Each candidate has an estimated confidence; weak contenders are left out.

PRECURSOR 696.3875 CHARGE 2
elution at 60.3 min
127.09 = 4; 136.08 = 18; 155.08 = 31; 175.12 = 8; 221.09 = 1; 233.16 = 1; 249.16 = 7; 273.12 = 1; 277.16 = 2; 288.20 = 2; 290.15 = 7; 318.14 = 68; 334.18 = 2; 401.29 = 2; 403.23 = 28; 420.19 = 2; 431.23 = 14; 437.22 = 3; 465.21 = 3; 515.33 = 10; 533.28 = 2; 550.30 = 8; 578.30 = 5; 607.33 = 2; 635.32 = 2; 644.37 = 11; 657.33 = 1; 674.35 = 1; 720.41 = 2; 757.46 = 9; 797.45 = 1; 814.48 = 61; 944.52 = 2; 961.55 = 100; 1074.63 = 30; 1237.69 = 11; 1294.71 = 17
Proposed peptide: PGYIFGLENLIR
ID confidence: 99%
Also possible: n/a
Modifications: none
Chemical formula: C66H102N16O17
Backbone bonds with an ion: 11 of 11
From protein: Inositol hexakisphosphate kinase 3 (IP6K3, Q96PC2)
Species: Homo sapiens
Order not shown by the fragments: none
Peak identities:
y(1) 175.12
y(2) 288.20
y(3) 401.29
y(4) 515.33
y(5) 644.37
y(6) 757.46
y(7) 814.48
y(8) 961.55
y(9) 1074.63
y(10) 1237.69
y(11) 1294.71
b(2) 155.08
b(3) 318.14
b(4) 431.23
b(5) 578.30
b(6) 635.32
y(7)-NH3 797.45
y(8)-NH3 944.52
a(2) 127.09
a(3) 290.15
a(4) 403.23
a(5) 550.30
a(6) 607.33
int(GY) 221.09
int(YI-CO) 249.16
int(YI) 277.16
int(GYI) 334.18
imm(Y) 136.08

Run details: The sample analysed here came from Homo sapiens. Fragmentation used: HCD.